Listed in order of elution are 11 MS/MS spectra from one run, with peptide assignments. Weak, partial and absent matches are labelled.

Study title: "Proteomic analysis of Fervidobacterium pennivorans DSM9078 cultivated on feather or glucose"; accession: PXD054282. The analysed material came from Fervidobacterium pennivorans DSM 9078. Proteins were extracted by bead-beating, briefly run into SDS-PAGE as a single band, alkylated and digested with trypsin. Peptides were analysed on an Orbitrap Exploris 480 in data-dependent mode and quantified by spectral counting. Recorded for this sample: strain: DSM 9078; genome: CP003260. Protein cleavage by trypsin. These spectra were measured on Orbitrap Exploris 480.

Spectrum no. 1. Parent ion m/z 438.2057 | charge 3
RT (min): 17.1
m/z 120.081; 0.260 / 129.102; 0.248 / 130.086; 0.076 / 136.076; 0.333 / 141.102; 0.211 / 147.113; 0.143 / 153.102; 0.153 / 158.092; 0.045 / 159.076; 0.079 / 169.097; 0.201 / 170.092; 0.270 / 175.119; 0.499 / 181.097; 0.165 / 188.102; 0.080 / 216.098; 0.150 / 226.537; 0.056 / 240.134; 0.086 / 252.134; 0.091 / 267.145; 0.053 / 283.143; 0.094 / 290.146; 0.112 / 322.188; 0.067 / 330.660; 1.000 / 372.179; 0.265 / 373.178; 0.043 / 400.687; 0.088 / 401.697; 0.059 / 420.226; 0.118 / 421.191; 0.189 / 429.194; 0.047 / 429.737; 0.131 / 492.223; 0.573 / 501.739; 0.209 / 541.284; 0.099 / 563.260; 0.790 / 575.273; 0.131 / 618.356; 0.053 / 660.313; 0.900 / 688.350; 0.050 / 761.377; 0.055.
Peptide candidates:
  YFAENGENGRR (prob. 90%)
Fragment ions:
y1	175.119
y6	688.350
y7^2	401.697
y9^2	501.739
y10^2	575.273
y1-NH3	158.092
a2	283.143
immonium F	120.081
immonium Y	136.076

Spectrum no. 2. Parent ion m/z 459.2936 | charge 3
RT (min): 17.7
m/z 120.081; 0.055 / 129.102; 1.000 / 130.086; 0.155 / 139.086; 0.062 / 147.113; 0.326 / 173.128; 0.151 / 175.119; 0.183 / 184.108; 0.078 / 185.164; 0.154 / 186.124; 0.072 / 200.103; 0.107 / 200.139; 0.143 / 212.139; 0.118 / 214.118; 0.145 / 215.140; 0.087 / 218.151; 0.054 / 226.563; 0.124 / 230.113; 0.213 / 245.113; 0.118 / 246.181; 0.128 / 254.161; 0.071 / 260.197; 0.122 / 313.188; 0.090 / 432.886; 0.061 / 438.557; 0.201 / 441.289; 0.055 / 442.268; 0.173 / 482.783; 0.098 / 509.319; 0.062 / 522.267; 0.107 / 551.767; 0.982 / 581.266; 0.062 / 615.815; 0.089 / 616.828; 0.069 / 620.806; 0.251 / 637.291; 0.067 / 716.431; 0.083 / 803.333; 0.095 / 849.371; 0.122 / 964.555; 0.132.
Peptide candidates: no peptide assigned

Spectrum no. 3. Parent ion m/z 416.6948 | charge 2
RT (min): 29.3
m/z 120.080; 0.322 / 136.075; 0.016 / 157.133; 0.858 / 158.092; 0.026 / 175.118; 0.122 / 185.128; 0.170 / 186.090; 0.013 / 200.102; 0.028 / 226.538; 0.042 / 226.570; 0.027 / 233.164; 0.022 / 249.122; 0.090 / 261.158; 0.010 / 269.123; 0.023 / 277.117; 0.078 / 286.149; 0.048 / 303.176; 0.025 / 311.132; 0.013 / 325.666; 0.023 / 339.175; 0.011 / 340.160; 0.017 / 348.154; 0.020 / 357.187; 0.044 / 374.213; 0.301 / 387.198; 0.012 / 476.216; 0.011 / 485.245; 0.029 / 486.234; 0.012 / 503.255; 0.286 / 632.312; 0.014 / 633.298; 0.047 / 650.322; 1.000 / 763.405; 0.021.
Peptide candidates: no reliable match

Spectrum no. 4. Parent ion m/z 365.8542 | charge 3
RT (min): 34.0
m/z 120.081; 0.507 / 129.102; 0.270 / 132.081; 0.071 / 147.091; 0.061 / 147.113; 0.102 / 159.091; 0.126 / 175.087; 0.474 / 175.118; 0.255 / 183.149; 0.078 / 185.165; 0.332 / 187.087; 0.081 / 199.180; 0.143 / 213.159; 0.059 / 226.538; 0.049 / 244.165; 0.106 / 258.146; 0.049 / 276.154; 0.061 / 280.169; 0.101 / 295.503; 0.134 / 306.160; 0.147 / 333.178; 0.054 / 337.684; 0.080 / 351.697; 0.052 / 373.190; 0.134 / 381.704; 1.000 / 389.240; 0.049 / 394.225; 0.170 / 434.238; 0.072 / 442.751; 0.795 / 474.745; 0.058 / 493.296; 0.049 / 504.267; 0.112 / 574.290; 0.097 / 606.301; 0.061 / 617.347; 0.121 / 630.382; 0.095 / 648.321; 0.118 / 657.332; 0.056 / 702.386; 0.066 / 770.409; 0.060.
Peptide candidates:
  FWPGNYRR (prob. 85%)
Fragment ions:
y1	175.118
y5^2	333.178
y6^2	381.704
y7^2	474.745
y5-NH3	648.321
y6-NH3^2	373.190
a2	306.160
immonium F	120.081
immonium W	159.091

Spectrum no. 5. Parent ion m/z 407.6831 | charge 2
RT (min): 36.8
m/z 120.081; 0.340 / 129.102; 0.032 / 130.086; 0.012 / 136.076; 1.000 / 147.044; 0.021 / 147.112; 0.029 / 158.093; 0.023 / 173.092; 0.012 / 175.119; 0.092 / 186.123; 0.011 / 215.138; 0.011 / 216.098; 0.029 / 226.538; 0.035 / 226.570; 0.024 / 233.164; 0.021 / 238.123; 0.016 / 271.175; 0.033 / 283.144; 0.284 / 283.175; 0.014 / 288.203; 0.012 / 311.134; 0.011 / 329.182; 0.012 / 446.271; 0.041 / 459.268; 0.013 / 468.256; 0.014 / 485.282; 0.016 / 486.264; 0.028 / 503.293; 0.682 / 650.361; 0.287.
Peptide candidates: no confident match

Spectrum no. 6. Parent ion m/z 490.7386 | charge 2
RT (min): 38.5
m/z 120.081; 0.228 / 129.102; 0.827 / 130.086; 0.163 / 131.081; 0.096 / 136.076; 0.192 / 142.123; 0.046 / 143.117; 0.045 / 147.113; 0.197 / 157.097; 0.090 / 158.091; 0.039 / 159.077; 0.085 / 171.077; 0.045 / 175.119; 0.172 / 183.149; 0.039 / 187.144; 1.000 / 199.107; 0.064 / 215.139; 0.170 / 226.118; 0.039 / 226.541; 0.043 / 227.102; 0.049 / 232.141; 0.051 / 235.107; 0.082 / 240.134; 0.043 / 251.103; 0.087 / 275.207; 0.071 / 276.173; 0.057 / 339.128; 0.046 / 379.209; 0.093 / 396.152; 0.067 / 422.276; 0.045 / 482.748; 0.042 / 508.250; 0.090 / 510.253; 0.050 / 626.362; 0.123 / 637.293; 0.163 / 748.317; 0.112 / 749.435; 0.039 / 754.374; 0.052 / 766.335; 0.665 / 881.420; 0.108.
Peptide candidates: unknown

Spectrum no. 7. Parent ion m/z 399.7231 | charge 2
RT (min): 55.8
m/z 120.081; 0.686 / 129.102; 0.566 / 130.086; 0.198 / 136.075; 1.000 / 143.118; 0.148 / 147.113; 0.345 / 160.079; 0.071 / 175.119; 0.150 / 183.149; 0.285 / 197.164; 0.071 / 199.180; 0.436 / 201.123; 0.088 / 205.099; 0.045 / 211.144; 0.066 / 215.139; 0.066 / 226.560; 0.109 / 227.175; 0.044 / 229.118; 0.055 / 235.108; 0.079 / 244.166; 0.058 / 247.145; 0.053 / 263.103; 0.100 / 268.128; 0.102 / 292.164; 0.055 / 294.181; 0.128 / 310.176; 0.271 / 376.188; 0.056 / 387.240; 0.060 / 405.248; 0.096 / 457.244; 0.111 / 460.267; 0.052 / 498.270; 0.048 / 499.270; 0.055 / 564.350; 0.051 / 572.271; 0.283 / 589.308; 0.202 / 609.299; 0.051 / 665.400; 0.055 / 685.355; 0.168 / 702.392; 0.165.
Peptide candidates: no peptide assigned

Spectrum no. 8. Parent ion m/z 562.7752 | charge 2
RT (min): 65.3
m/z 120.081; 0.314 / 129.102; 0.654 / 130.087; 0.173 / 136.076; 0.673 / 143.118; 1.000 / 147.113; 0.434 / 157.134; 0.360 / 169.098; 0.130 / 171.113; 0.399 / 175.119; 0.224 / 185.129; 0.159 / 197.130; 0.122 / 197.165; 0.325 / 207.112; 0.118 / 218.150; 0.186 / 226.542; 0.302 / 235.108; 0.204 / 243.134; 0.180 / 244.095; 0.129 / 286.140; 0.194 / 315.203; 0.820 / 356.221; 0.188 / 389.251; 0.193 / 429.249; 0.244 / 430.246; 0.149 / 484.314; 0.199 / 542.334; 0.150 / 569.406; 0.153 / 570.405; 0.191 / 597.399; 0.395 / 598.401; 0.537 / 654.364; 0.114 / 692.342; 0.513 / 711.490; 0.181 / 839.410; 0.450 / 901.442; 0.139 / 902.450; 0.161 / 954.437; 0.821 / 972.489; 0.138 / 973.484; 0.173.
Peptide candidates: none found

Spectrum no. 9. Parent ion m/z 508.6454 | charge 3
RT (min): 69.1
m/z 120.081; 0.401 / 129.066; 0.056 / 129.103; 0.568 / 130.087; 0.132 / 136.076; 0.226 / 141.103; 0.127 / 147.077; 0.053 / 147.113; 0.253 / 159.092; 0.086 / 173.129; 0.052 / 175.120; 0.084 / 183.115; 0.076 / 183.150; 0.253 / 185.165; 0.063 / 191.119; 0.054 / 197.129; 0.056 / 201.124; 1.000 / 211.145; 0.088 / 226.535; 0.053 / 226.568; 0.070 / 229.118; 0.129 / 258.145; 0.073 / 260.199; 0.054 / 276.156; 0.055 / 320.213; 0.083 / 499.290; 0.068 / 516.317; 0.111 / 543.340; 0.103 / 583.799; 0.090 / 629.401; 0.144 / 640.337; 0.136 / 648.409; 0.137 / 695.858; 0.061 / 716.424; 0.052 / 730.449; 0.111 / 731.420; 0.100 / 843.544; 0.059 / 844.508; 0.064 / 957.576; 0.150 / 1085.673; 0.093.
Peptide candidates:
  DLPIKNLTIQQIK (prob. 99%)
Fragment ions:
y1	147.113
y2	260.199
y4	516.317
y5	629.401
y6	730.449
y8	957.576
y9	1085.673
y9^2	543.340
y11^2	648.409
b2	229.118
y1-H2O	129.103
y1-NH3	130.087
y4-NH3	499.290
a2	201.124
internal-LP-CO	183.150
internal-LP	211.145

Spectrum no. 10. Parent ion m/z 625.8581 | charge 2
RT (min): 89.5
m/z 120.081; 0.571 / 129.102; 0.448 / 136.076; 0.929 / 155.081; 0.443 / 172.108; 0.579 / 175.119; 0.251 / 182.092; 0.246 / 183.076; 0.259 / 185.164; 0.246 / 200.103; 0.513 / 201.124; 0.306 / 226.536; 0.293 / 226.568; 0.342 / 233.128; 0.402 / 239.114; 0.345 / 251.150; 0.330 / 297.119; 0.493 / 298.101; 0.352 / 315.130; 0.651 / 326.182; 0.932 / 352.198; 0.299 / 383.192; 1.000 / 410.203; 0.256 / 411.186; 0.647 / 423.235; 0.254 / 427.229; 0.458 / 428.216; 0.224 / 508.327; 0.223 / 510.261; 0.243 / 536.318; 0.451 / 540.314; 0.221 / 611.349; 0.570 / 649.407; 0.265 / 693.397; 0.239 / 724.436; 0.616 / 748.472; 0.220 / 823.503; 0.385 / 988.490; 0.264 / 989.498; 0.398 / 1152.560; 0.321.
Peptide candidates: no peptide assigned

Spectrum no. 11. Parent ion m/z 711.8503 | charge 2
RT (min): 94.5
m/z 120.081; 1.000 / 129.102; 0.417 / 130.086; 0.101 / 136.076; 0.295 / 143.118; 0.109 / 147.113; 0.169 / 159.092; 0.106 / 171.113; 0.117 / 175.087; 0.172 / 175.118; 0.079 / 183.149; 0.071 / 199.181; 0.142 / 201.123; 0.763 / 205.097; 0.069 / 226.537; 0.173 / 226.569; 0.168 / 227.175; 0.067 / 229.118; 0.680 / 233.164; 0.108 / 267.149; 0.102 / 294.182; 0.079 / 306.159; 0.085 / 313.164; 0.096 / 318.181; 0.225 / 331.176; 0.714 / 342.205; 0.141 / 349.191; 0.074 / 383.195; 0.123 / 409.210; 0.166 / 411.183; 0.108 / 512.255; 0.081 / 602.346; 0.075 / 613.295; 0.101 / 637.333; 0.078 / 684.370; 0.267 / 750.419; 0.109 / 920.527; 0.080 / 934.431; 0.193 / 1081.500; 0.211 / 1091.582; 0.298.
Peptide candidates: no reliable match